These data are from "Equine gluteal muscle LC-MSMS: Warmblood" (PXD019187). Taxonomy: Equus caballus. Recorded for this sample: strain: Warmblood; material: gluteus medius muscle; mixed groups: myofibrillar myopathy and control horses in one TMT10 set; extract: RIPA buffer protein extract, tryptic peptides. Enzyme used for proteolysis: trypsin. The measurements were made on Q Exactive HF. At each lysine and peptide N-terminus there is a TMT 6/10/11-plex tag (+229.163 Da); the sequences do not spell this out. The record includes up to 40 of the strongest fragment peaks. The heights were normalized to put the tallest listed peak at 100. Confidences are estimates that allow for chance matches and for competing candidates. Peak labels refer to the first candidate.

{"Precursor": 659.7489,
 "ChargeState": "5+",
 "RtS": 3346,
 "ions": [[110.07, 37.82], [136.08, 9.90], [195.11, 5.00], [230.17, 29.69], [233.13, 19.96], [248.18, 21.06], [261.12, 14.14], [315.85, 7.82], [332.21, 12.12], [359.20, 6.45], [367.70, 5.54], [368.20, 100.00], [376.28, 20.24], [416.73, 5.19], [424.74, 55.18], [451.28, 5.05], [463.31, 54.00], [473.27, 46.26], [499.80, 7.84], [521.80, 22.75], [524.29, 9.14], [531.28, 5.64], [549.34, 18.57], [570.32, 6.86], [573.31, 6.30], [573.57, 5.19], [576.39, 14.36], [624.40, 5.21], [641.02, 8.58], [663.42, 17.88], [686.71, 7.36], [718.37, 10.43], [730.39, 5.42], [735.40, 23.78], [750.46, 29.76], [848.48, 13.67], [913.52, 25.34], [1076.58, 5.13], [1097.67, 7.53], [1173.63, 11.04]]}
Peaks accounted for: [(376.28, "y1"), (463.31, "y2"), (576.39, "y3"), (663.42, "y4"), (750.46, "y5"), (913.52, "y6"), (1076.58, "y7"), (1173.63, "y8"), (735.40, "b4"), (368.20, "b4++"), (848.48, "b5"), (424.74, "b5++"), (473.27, "b6++"), (521.80, "b7++"), (570.32, "b8++"), (718.37, "b4-NH3"), (359.20, "b4-H2O++"), (195.11, "internal PP"), (233.13, "internal PY-CO"), (261.12, "internal PY"), (110.07, "imm(H)"), (136.08, "imm(Y)"), (230.17, "intact tag")]
ID: RSFDIPPPPM[Oxidation]DEKHPYYSSISK - 99%
Mods: oxidation on M10 | Chemical formula: C142[13C]12H235N32[15N]3O42S | Precursor mass error: -8.5 ppm | Matched intensity: 80% | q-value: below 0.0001 | Source protein: Phosphoglycerate mutase (PGAM2, A0A9L0TKB5) | Location: 117-138